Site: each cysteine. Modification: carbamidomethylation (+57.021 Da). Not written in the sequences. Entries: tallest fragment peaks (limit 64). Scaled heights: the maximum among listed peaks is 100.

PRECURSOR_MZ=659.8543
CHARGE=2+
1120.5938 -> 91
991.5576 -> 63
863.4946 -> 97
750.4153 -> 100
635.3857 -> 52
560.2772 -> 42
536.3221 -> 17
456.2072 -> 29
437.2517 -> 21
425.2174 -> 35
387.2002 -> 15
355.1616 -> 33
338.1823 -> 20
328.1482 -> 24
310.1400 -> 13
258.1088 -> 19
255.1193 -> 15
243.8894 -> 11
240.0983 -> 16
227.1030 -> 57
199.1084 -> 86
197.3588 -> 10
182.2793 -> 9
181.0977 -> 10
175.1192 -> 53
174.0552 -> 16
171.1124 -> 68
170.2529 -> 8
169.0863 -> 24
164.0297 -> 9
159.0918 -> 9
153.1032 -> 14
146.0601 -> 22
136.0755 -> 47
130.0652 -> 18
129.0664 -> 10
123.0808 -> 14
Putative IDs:
1) TPEQLDVVVYR (99%)
Elemental formula: C59H95N15O19 | Precursor error: +0.9 ppm | Explained intensity: 77% | Observed mass: 1317.694 Da | Order taken from the database: T1-P2
Explained peaks: 750.4153 (y6); 863.4946 (y7); 1120.5938 (y9); 199.1084 (b2); 171.1124 (a2); 991.5576 (y8); 227.1030 (internal PE); 175.1192 (y1); 635.3857 (y5); 136.0755 (Y immonium); 355.1616 (internal PEQ); 456.2072 (b4); 328.1482 (b3); 437.2517 (y3); 338.1823 (y2); 258.1088 (internal EQ); 536.3221 (y4); 240.0983 (internal EQ-H2O); 310.1400 (b3-H2O); 181.0977 (b2-H2O)

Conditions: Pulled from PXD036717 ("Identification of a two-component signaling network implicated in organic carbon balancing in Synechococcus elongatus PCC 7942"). The specimen is from Synechococcus elongatus PCC 7942 = FACHB-805. Experimental condition: strain: PCC 7942; material: cells; genotype: sucrose export strain (CscB-SPS); extract: streptavidin-enriched biotinylated proteins; comparison: RpaA-APEX2 bait versus parent strain without fusion. Protease used: trypsin. These spectra were measured on Q Exactive. Note that fragments of known charge are reported as if singly charged.